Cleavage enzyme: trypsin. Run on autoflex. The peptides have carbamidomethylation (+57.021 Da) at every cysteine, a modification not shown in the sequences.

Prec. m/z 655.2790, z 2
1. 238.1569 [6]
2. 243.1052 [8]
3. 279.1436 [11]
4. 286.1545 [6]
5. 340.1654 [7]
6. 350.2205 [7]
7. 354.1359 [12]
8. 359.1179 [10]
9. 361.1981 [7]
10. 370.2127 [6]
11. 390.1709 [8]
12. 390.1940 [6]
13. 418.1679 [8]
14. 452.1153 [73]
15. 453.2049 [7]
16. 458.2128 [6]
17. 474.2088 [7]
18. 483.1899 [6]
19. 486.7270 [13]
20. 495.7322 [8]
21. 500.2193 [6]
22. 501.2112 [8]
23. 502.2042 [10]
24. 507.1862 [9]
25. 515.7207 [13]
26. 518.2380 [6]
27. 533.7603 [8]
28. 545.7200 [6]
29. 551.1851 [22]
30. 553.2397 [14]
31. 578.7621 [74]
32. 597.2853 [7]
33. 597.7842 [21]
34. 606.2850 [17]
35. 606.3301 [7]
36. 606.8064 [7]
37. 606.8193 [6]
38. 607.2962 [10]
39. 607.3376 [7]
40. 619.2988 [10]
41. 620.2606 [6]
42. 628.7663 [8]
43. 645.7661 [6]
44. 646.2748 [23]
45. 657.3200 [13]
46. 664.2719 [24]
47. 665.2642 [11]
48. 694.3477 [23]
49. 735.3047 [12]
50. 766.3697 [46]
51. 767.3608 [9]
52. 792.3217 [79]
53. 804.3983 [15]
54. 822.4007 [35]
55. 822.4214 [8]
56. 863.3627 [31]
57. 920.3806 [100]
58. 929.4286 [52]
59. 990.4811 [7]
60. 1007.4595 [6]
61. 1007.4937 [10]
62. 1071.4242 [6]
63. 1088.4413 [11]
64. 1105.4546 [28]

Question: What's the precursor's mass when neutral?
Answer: Mass (neutral) 1308.543 Da, computed as (m/z − 1.00728) × 2.

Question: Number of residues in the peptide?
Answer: Number of residues: 13.

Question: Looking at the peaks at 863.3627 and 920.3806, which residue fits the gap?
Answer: The gap amounts to 57.0179; the matching residue is glycine (G) at residue mass 57.0215.

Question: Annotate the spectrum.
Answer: y3 +HS(ph)E (452.1153) | y4 +V (551.1851) | y5 +L (664.2719) | y6 +A (735.3047) | y7 +G (792.3217) | y8 +A (863.3627) | y9 +G (920.3806) | y11 +GQ (1105.4546) | y11 2+ (553.2397) | b4 (390.1709) | b6 +GA (518.2380) | y3-H3PO4 (354.1359) | y4-H3PO4 (453.2049) | y7-H3PO4 (694.3477) | y9-H3PO4 (822.4007) | y10-H2O 2+ (515.7207) | y11-H3PO4 (1007.4937) | y11-NH3 (1088.4413) | b6-H2O (500.2193) | b6-NH3 (501.2112) | precursor-H3PO4 2+ (606.2850) | precursor-H2O 2+ (646.2748) | int. LVH (350.2205)

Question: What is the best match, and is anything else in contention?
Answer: GFGQGAGALVHS(ph)E (0.99)

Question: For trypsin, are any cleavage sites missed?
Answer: The peptide contains none.

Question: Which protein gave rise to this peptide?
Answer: Cysteine and glycine-rich protein 1 (CSRP1, P21291), residues 181 to 193.

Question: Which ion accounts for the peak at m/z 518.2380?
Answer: Ion b6 is the peak at m/z 518.2380: the first 6 residues (GFGQGA), charge 1+.

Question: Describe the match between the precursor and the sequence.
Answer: Taking 655.2823 as the calculated m/z, the error equals -5.0 ppm.